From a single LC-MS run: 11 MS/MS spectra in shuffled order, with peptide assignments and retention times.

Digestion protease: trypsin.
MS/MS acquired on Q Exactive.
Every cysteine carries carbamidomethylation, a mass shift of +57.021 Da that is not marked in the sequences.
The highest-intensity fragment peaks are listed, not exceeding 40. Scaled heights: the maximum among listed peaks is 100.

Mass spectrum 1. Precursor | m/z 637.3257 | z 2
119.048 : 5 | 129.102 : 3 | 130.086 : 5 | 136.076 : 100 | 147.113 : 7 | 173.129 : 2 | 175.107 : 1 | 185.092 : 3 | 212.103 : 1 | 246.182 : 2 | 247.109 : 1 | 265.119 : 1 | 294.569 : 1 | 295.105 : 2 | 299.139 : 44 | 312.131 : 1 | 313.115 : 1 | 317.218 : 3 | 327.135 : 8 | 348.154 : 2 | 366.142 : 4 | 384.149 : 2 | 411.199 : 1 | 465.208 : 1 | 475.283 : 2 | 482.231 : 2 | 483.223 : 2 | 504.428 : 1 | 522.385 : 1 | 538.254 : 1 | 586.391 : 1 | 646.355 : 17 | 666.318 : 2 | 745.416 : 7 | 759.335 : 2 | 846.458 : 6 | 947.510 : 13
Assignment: YYTTVGNGTAVK
How sure: very high, 99%
Assignments: imm(Y) = 136.076, a2 = 299.139, y7 = 646.355, y10 = 947.510, b2 = 327.135, y8 = 745.416, y1 = 147.113, y9 = 846.458, y1-17 = 130.086, y1-18 = 129.102, y3 = 317.218, y2 = 246.182, y5 = 475.283, internal YT = 265.119, internal YT-18 = 247.109
RT (min): 27.4

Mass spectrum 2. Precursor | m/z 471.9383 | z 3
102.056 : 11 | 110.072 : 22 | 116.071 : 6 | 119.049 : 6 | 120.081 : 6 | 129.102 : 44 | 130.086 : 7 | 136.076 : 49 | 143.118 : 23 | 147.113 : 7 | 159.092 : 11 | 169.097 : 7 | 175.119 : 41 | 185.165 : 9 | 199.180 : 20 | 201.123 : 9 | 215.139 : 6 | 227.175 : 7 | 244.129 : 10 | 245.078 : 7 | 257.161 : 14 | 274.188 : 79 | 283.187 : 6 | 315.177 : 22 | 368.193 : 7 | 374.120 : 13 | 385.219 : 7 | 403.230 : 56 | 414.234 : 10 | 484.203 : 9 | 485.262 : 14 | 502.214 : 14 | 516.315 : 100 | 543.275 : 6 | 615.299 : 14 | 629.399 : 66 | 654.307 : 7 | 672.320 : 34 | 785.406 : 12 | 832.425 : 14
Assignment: GIKDEEILIEVR
How sure: very high, 99%
Assignments: y4 = 516.315, y2 = 274.188, y5 = 629.399, y3 = 403.230, y1 = 175.119, b6 = 672.320, a2 = 143.118, internal IL-28 = 199.180, internal EEIL = 485.262, y2-17 = 257.161, internal KDEE = 502.214, internal DEE = 374.120, b7 = 785.406, imm(E) = 102.056, internal KD = 244.129, b4 = 414.234, internal IL = 227.175, internal DE = 245.078, y3-18 = 385.219, b6-18 = 654.307, b5 = 543.275
RT (min): 44.9

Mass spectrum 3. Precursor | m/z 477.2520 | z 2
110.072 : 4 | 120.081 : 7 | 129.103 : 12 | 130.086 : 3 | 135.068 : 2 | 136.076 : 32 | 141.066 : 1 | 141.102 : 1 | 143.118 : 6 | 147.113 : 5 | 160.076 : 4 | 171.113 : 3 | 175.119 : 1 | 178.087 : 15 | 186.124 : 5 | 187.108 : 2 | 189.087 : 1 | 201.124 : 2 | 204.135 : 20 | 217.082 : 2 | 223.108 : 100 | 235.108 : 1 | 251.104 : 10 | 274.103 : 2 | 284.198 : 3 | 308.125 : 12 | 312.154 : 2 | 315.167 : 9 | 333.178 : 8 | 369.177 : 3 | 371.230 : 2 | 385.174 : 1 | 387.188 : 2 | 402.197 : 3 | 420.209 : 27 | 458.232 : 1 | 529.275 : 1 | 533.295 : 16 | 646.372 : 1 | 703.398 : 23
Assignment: SYGIISEGK
How sure: very high, 99%
Assignments: a2 = 223.108, imm(Y) = 136.076, y4 = 420.209, y7 = 703.398, y2 = 204.135, y5 = 533.295, b3 = 308.125, y1-18 = 129.103, b2 = 251.104, y3-18 = 315.167, y3 = 333.178, internal GI-28 = 143.118, y2-18 = 186.124, y1 = 147.113, internal GI = 171.113, y1-17 = 130.086, y4-18 = 402.197, internal GII = 284.198, y2-17 = 187.108, internal IS = 201.124, internal SE = 217.082, internal ISEG = 387.188, internal SEG = 274.103, internal GIIS = 371.230, y6 = 646.372, internal SE-28 = 189.087
RT (min): 30.6

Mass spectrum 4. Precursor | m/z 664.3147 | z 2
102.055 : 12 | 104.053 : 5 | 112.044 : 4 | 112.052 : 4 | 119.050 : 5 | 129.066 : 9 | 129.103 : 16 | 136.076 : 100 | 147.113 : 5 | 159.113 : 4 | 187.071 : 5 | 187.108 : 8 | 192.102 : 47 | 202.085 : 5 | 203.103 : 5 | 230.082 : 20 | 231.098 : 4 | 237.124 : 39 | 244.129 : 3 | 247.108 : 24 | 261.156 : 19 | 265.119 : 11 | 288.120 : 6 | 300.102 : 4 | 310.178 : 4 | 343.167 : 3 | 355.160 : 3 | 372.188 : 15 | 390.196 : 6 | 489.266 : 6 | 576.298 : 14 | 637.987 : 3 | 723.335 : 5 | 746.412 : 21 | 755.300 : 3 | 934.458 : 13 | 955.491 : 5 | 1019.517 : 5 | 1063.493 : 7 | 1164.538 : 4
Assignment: YTEGMGLSVENK
How sure: very high, 99%
Assignments: imm(Y) = 136.076, a2 = 237.124, b2-18 = 247.108, y7 = 746.412, y2 = 261.156, y1-18 = 129.103, y3-18 = 372.188, y5 = 576.298, y9 = 934.458, imm(E) = 102.055, b2 = 265.119, internal SV = 187.108, y10 = 1063.493, y3 = 390.196, internal TEG = 288.120, y4 = 489.266, y1 = 147.113, internal TE-28 = 203.103, internal EG = 187.071, imm(M) = 104.053, y11 = 1164.538, internal TE = 231.098, internal SV-28 = 159.113, y2-17 = 244.129
RT (min): 34.0

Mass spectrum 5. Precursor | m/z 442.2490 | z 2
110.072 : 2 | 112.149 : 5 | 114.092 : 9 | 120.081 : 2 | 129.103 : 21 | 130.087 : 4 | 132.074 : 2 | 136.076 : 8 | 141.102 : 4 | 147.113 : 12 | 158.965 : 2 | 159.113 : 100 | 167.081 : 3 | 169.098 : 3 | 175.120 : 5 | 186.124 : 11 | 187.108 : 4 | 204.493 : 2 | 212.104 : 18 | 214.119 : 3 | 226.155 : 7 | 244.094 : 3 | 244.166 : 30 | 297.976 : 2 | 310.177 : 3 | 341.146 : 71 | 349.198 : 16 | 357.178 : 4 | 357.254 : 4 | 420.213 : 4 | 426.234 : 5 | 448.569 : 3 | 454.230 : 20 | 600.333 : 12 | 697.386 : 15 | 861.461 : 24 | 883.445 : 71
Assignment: SVPNEIPK
How sure: very high, 99%
Assignments: a2 = 159.113, internal PNE = 341.146, y2 = 244.166, y1-18 = 129.103, internal PNEI = 454.230, y6^2+ = 349.198, y6 = 697.386, y5 = 600.333, y1 = 147.113, y2-18 = 226.155, y3 = 357.254, b2 = 187.108, internal NEI = 357.178, y1-17 = 130.087, b2-18 = 169.098
RT (min): 25.7

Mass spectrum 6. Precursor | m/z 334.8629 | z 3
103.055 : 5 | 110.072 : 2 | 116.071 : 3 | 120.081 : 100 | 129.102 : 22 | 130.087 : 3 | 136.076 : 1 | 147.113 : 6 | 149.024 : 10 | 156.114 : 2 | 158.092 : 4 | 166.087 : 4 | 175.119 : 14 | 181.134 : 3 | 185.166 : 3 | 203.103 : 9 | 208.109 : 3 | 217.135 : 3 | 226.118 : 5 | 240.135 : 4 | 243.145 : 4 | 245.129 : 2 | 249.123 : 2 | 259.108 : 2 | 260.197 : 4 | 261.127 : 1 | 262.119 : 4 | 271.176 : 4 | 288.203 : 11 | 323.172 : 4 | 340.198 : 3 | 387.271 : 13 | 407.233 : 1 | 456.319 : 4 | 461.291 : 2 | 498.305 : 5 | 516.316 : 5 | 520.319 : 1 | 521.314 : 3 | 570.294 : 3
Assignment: KNPFEVIR
How sure: very high, 99%
Assignments: imm(F) = 120.081, y1 = 175.119, y3 = 387.271, y2 = 288.203, y4 = 516.316, y4-18 = 498.305, b2-17 = 226.118, b3-17 = 323.172, y2-17 = 271.176, y1-17 = 158.092, b2 = 243.145, b3 = 340.198, internal PF-28 = 217.135, internal PF = 245.129
RT (min): 36.6

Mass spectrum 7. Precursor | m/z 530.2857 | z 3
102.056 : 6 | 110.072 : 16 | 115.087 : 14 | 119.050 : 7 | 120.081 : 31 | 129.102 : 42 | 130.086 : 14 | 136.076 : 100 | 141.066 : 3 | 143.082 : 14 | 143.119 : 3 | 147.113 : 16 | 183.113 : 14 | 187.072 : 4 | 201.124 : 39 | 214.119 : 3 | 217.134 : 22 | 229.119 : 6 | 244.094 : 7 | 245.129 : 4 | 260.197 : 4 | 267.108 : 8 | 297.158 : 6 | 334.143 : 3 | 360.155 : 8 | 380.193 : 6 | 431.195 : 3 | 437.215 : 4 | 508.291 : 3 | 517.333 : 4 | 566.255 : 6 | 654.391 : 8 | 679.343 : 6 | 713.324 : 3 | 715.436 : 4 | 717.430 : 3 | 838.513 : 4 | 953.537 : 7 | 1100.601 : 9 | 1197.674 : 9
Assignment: EVYPFDALHELKK
How sure: very high, 98%
Assignments: imm(Y) = 136.076, y1-18 = 129.102, a2 = 201.124, imm(F) = 120.081, internal PF-28 = 217.134, y1 = 147.113, imm(H) = 110.072, y1-17 = 130.086, y10 = 1197.674, y9 = 1100.601, internal HE = 267.108, y5 = 654.391, internal PFD = 360.155, y8 = 953.537, a1 = 102.056, b2 = 229.119, internal LHE = 380.193, y7 = 838.513, internal PF = 245.129, internal DALH = 437.215, internal DA = 187.072, y4 = 517.333, internal PFDA = 431.195
RT (min): 45.8

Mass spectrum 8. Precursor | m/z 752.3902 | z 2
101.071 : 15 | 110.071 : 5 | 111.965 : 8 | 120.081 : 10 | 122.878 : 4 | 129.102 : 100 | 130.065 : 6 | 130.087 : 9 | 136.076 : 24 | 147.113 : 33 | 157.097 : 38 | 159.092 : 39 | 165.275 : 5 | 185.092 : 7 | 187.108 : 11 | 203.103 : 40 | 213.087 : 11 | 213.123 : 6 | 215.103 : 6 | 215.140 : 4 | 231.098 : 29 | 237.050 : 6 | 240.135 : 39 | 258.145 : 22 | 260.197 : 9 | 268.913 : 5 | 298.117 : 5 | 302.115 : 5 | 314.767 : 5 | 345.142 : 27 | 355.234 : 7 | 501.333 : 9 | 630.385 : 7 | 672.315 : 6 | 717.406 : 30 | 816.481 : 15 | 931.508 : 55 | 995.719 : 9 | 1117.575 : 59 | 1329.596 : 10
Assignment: GVTEWDVSEQLLK
How sure: very high, 99%
Assignments: a2 = 129.102, y9 = 1117.575, y8 = 931.508, internal TE-28 = 203.103, b3-18 = 240.135, imm(W) = 159.092, b2 = 157.097, y1 = 147.113, y6 = 717.406, internal TE = 231.098, internal SEQ = 345.142, b3 = 258.145, imm(Q) = 101.071, y7 = 816.481, internal TE-18 = 213.087, internal VS = 187.108, y4 = 501.333, y2 = 260.197, y1-17 = 130.087, y5 = 630.385, internal QLL = 355.234, internal DV = 215.103, internal WD = 302.115
RT (min): 55.6

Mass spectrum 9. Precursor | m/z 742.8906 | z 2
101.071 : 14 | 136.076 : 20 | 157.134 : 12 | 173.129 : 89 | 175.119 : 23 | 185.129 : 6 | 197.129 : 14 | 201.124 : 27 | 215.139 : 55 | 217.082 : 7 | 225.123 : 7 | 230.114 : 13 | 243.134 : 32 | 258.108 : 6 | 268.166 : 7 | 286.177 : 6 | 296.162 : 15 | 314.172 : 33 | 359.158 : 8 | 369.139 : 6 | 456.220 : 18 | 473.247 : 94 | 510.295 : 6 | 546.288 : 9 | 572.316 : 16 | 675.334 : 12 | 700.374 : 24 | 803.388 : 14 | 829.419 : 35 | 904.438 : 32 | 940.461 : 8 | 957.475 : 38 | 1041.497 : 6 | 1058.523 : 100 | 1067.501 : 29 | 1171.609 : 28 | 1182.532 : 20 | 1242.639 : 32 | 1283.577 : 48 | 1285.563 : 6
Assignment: EIAITQEQVPSNR
How sure: very high, 99%
Assignments: y9 = 1058.523, y4 = 473.247, a2 = 215.139, y8 = 957.475, y7 = 829.419, b3 = 314.172, b2 = 243.134, y11 = 1242.639, y10 = 1171.609, y6 = 700.374, y1 = 175.119, y4-17 = 456.220, y5 = 572.316, b3-18 = 296.162, internal VP = 197.129, imm(Q) = 101.071, internal TQ = 230.114, internal IA-28 = 157.134, internal TQE = 359.158, b2-18 = 225.123, internal QE = 258.108, y9-17 = 1041.497, a3 = 286.177, b5-18 = 510.295, internal IA = 185.129
Likely co-fragmented peptide: TVTDYTQEEIER/2 at m/z 742.35, with b2 = 201.124, y4 = 546.288, y5 = 675.334, y6 = 803.388, y7 = 904.438, y8 = 1067.501, y9 = 1182.532, y10 = 1283.577
RT (min): 34.1

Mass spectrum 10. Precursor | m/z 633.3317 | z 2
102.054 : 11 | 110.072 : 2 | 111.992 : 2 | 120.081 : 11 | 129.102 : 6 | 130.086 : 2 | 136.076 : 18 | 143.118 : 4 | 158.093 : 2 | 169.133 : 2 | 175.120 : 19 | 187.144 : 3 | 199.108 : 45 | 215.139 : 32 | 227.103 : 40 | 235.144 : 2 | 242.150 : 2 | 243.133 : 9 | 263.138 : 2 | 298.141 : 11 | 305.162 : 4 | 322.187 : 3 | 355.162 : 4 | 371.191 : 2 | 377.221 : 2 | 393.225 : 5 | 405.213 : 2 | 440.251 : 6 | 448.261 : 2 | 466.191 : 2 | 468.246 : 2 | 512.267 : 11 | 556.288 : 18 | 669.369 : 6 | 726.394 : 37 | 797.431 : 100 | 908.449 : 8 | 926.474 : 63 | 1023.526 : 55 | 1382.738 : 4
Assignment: LEPEAGLYAFR
How sure: very high, 99%
Assignments: y7 = 797.431, y8 = 926.474, y9 = 1023.526, internal EP-28 = 199.108, internal EP = 227.103, y6 = 726.394, a2 = 215.139, y1 = 175.120, imm(Y) = 136.076, y4 = 556.288, imm(E) = 102.054, y9^2+ = 512.267, imm(F) = 120.081, internal PEA = 298.141, b2 = 243.133, y5 = 669.369, y3 = 393.225, y2-17 = 305.162, internal PEAG = 355.162, y2 = 322.187, y1-17 = 158.093, internal AGL = 242.150, internal PEAGL = 468.246, internal AGLY = 405.213, internal EAGL = 371.191
RT (min): 49.2

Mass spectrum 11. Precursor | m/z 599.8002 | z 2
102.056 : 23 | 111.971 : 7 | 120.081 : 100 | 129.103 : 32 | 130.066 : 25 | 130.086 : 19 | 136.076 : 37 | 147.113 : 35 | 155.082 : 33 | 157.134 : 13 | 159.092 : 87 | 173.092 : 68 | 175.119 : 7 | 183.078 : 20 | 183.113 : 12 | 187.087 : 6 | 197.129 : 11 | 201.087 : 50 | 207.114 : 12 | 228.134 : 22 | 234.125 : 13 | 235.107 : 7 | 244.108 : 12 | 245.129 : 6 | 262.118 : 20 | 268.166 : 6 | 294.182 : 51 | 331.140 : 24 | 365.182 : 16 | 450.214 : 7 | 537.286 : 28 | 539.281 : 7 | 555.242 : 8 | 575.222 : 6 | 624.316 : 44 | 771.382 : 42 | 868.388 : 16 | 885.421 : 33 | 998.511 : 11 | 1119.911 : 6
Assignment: EALNFSGWFK
How sure: very high, 99%
Assignments: imm(F) = 120.081, imm(W) = 159.092, a2 = 173.092, y2 = 294.182, b2 = 201.087, y5 = 624.316, y6 = 771.382, y1 = 147.113, y7 = 885.421, y1-18 = 129.103, y4 = 537.286, internal SGW = 331.140, a1 = 102.056, internal LN = 228.134, b2-18 = 183.078, internal NF = 262.118, y1-17 = 130.086, internal NF-28 = 234.125, internal GW = 244.108, internal FS-28 = 207.114, y8 = 998.511, internal FS = 235.107
RT (min): 60.4